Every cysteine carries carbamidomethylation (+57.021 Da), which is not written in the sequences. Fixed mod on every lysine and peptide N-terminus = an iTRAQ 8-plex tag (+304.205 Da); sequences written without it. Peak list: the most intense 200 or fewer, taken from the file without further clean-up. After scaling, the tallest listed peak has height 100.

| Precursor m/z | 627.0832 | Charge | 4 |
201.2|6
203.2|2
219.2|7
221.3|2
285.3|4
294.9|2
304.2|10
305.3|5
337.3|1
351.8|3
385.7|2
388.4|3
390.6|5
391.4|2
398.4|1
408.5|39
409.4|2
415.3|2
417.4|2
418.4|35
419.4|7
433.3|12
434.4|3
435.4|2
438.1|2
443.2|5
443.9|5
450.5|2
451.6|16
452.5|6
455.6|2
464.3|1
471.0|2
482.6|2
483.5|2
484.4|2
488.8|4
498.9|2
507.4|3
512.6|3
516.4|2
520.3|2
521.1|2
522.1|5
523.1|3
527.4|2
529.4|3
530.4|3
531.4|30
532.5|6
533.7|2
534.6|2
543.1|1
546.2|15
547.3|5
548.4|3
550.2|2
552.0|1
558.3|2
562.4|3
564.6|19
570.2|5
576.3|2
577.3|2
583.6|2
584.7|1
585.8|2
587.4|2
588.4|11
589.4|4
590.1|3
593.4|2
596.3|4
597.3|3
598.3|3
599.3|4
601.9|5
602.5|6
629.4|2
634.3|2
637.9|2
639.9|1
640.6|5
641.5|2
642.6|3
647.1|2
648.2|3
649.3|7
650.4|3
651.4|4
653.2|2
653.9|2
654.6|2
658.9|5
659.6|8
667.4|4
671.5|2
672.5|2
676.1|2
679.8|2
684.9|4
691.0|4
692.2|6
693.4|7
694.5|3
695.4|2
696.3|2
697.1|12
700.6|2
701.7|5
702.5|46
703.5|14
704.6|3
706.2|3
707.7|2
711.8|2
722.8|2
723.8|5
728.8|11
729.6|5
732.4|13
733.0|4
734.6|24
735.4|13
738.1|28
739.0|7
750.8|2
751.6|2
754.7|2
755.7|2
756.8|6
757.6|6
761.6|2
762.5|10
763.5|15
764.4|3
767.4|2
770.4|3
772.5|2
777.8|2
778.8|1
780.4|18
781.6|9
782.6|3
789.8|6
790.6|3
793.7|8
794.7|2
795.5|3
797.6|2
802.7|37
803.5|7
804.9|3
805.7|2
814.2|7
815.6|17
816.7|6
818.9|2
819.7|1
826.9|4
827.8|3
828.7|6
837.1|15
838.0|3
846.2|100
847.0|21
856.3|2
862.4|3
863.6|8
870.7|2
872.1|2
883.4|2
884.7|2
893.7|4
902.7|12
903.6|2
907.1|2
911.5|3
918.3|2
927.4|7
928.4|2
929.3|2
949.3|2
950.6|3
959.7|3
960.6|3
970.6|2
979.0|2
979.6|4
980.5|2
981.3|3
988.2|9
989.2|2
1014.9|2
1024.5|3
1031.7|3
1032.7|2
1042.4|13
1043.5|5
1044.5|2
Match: LIGNLSEKDM[Oxidation]SM[Oxidation]LEER
Confidence: very high
Also possible: none
Chemical formula: C91[13C]14H181N27[15N]2O36S2; Mass error: -1.6 ppm; Cleavages seen: 13 of 15; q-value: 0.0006; From protein: Cytoskeleton-associated protein 5 (Ckap5, A0A8I6ALB1); Location: 1404-1419; Neutral mass: 2504.304 Da
Matched peaks:
y2	304.2
b5(2+)	408.5
b1	418.4
b1 iso1	419.4
y3	433.3
y3 iso1	434.4
b2	531.4
b2 iso1	532.5
y4	546.2
y4 iso1	547.3
y11(3+)	564.6
b3	588.4
b3 iso1	589.4
y5	693.4
y5 iso1	694.5
y15(3+)	697.1
b4	702.5
b4 iso1	703.5
b8(2+)	732.4
y9(2+)	738.1
y6-H2O	762.5
y6-NH3	763.5
y6-NH3 iso1	764.4
y6	780.4
y6 iso1	781.6
y10(2+)	802.7
b5	815.6
b5 iso1	816.7
y11-H2O(2+)	837.1
y11(2+)	846.2
b6 or y12(2+)	902.7
y14(2+)	988.2
b7	1031.7
b7 iso1	1032.7
y8	1042.4
y8 iso1	1043.5

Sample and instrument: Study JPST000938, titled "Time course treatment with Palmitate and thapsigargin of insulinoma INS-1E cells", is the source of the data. Source species: Rattus rattus. Recorded for this sample: material: INS-1E insulinoma cells; strain: INS-1E. Protease used: trypsin. The mass spectrometer used was LTQ Orbitrap Velos, with CID as the fragmentation method. MS2 resolution: low (0.5 m/z tolerance).